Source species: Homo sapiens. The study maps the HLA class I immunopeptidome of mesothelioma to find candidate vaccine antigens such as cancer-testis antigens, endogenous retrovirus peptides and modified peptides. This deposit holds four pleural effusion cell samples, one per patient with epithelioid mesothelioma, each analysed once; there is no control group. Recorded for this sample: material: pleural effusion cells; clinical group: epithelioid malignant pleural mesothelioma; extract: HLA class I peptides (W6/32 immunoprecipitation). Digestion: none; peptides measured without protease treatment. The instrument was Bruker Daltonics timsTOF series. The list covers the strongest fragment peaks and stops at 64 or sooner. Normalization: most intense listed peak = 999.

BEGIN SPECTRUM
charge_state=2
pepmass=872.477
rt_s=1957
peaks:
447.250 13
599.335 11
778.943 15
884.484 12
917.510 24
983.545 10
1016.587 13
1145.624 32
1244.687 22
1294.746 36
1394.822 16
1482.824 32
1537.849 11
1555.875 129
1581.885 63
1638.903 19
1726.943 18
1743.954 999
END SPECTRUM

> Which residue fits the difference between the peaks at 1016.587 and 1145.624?
Measured gap 129.037 versus residue mass 129.043: a match to glutamate (E).

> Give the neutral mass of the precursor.
1742.939 Da [(m/z − 1.00728) × 2].

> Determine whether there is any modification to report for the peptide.
No modification to report.

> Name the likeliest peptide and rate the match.
STPTLVEVSRNLGKVGS (prob. 99%)

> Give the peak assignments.
- 447.250: y5
- 599.335: b6
- 917.510: y9
- 1016.587: y10
- 1145.624: y11
- 1244.687: y12
- 1482.824: b14
- 1537.849: y15-H2O
- 1555.875: y15
- 1581.885: b15
- 1638.903: b16
- 1743.954: p

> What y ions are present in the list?
y5, y9, y10, y11, y12 and y15.

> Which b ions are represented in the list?
b6, b14, b15 and b16.

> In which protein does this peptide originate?
Albumin (ALB, P02768), residues 443 to 459.